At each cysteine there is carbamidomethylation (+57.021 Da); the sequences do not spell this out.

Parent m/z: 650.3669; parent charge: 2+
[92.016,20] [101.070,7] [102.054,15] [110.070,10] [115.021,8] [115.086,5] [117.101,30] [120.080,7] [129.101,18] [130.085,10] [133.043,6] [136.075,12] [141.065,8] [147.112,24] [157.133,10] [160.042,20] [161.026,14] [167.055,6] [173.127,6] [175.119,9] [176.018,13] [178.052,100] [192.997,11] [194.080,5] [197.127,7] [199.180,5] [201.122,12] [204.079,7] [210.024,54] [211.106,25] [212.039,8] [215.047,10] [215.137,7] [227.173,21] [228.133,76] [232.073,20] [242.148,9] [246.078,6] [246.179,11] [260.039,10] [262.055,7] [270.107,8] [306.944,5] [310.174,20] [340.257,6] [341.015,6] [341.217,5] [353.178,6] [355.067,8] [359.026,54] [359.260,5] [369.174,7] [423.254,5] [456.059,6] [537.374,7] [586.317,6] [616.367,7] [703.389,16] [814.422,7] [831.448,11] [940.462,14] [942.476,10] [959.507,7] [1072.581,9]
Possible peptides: {"VQLQQSGAELVK": "very strong, 99%"}
Theoretical neutral mass: 1298.7194 Da | Share of listed intensity explained: 29% | Bonds covered: 8 of 11 | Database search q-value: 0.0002 | Observed mass: 1298.719 Da | Peptide ends: one end was not made by the enzyme | Stretches of unproven order: V1-Q2, G7-E9
Peaks accounted for: 147.11 [y1]; 246.18 [y2]; 359.26 [y3]; 616.37 [y6]; 703.39 [y7]; 831.45 [y8]; 959.51 [y9]; 1072.58 [y10]; 228.13 [b2]; 341.22 [b3]; 129.10 [y1-18]; 130.09 [y1-17]; 814.42 [y8-17]; 942.48 [y9-17]; 211.11 [b2-17]; 101.07 [immonium Q]; 102.05 [immonium E]

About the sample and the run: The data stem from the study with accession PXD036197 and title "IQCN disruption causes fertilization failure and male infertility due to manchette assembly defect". The sample originates from Mus musculus. Sample details: strain: C57BL/6J; material: testis; time: 8 weeks of age; extract: calmodulin immunoprecipitation eluate. Proteins were proteolysed with trypsin. Tandem mass spectra were obtained on Q Exactive HF. Peaks come from MaxQuant's processed lists, in which most multiply charged fragments are given as 1+.